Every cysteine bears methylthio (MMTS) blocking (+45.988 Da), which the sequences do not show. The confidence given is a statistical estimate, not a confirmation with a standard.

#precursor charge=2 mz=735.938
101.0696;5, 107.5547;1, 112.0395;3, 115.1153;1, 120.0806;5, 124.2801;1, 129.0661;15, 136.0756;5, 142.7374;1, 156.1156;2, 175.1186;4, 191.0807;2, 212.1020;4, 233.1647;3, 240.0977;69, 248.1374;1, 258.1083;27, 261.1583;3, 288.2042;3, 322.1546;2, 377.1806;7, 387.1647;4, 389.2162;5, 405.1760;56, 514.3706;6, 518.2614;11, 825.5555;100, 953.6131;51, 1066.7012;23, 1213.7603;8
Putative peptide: [+42.0106]-SQFLQPTILLLR
Match probability: 99%
Elemental formula: C69H115N17O18
Theoretical neutral mass: 1469.8606 Da
Intensity explained: 91%
Bonds covered: 7 of 11
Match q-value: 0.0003
Measured neutral mass: 1469.861 Da
Explained peaks: Imm-Q 101.0696 | Imm-F 120.0806 | y1 175.1186 | internal FL-CO 233.1647 | b2-H2O 240.0977 | b2 258.1083 | internal FL 261.1583 | y2 288.2042 | a3 377.1806 | b3-H2O 387.1647 | internal QFL 389.2162 | b3 405.1760 | y4 514.3706 | b4 518.2614 | y7 825.5555 | y8 953.6131 | y9 1066.7012 | y10 1213.7603

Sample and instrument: The sample was prepared from Paramecium triaurelia. Recorded for this sample: strain: 51; material: whole cells; time: about 1.5 h before onset of autogamy; extract: anti-FLAG immunoprecipitation. Proteolysis: trypsin. MS used: LTQ Orbitrap Elite.